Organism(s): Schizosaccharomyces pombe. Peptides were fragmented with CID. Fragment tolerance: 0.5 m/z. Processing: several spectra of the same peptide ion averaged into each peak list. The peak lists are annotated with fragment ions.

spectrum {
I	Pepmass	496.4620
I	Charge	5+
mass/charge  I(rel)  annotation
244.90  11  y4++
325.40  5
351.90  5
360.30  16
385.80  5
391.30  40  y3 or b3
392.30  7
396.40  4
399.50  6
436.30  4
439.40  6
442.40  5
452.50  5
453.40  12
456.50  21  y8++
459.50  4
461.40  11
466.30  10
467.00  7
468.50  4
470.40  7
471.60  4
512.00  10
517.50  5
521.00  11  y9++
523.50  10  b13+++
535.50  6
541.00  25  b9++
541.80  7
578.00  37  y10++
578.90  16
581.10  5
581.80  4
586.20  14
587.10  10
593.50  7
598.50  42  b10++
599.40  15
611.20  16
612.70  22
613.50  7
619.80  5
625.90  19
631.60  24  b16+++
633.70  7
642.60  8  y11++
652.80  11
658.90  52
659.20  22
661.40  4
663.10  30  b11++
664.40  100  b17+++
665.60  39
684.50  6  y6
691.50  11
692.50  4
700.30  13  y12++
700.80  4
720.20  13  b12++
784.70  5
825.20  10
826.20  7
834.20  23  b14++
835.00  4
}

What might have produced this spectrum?
#1 YRAVTRTTMDENEVKPVPPFK - very strong

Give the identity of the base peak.
You are looking at b17+++ at m/z 664.40, which corresponds to the first 17 residues (YRAVTRTTMDENEVKPV), charge 3+.

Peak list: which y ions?
y4, y6, y8, y9, y10, y11 and y12.

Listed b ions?
b9, b10, b11, b12, b13, b14, b16 and b17.